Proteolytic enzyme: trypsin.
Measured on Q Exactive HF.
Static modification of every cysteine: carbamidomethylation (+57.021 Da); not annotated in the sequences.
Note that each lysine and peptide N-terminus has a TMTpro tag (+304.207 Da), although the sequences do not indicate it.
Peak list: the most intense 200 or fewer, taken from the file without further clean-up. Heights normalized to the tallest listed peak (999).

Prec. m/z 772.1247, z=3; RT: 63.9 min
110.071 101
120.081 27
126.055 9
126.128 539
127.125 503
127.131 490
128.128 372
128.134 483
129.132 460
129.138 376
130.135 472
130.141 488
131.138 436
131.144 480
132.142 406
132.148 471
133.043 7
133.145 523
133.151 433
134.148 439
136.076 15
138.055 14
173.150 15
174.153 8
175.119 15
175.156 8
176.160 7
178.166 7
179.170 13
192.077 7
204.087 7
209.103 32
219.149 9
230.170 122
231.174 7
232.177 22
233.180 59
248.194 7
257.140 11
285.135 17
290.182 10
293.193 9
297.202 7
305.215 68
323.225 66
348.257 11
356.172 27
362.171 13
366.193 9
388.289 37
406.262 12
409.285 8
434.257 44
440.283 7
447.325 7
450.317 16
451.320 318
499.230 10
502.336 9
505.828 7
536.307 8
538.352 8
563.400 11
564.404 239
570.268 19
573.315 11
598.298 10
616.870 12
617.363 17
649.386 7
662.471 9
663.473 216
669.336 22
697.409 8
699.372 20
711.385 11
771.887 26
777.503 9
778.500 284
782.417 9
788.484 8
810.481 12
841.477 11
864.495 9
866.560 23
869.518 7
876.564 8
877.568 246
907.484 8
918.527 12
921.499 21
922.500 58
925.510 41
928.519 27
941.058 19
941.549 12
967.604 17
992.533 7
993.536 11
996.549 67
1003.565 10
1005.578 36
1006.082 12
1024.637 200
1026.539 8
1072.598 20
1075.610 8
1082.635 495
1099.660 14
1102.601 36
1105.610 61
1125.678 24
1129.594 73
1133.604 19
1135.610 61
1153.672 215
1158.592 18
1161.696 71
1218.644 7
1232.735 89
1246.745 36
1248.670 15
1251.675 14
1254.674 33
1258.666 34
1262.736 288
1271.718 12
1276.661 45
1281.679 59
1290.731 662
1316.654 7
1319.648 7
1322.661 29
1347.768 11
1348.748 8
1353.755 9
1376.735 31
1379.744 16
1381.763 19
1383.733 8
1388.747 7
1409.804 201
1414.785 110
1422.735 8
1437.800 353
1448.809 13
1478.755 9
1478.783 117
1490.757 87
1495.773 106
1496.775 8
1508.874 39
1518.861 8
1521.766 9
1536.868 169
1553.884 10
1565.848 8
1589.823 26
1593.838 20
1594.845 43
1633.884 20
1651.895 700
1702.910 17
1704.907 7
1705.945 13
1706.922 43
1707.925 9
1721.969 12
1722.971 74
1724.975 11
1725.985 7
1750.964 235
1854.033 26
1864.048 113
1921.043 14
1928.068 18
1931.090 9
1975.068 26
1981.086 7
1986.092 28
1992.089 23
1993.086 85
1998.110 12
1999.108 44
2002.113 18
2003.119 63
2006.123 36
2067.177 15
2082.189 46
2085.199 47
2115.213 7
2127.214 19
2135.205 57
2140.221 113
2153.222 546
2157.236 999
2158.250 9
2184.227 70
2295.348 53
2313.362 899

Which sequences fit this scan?
EKTDAHFVDVIK
Conf.: near certain

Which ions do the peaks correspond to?
110.071  H immonium
120.081  F immonium
126.128  reporter ion
127.125  reporter ion
127.131  reporter ion
128.128  reporter ion
128.134  reporter ion
129.132  reporter ion
129.138  reporter ion
130.135  reporter ion
130.141  reporter ion
131.138  reporter ion
131.144  reporter ion
132.142  reporter ion
132.148  reporter ion
133.145  reporter ion
133.151  reporter ion
134.148  reporter ion
209.103  internal AH
257.140  internal HF-CO
285.135  internal HF
305.215  tag ion
356.172  internal AHF
362.171  internal FVD
406.262  a1
434.257  b1
451.320  y1
499.230  internal HFVD
564.404  y2
616.870  y8 2+
649.386  internal KTD
663.473  y3
778.500  y4
866.560  b2
877.568  y5
941.058  y11 2+
967.604  b3
1024.637  y6
1082.635  b4
1125.678  a5
1153.672  b5
1161.696  y7
1232.735  y8
1262.736  a6
1290.731  b6
1347.768  y9
1409.804  a7
1437.800  b7
1448.809  y10
1508.874  a8
1518.861  b8-H2O
1536.868  b8
1633.884  b9-H2O
1651.895  b9
1722.971  a10
1750.964  b10
1864.048  b11